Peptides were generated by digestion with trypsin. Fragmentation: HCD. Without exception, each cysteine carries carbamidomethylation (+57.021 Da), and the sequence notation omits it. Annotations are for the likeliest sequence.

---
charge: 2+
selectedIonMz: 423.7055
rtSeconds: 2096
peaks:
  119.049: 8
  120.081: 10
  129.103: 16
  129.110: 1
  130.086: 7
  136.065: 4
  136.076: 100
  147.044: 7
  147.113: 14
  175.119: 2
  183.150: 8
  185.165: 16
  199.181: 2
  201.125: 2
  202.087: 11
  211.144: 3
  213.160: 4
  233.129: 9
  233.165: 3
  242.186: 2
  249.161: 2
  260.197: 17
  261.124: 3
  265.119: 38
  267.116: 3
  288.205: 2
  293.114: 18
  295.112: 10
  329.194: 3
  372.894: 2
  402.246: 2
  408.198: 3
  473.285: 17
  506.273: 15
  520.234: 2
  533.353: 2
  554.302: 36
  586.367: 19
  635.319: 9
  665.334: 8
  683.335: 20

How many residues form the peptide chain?
The peptide is 6 residues long.

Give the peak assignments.
- 129.103: y1-H2O
- 130.086: y1-NH3
- 136.076: imm(Y)
- 147.113: y1
- 242.186: y2-H2O
- 260.197: y2
- 265.119: a2
- 267.116: MY-CO internal
- 293.114: b2
- 295.112: MY internal
- 408.198: MYL internal
- 554.302: y4
- 665.334: y5-H2O

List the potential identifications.
* YEMYLK	98%

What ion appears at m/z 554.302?
m/z 554.302 represents y4, namely the last 4 residues (MYLK), charge 1+.

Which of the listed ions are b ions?
b2.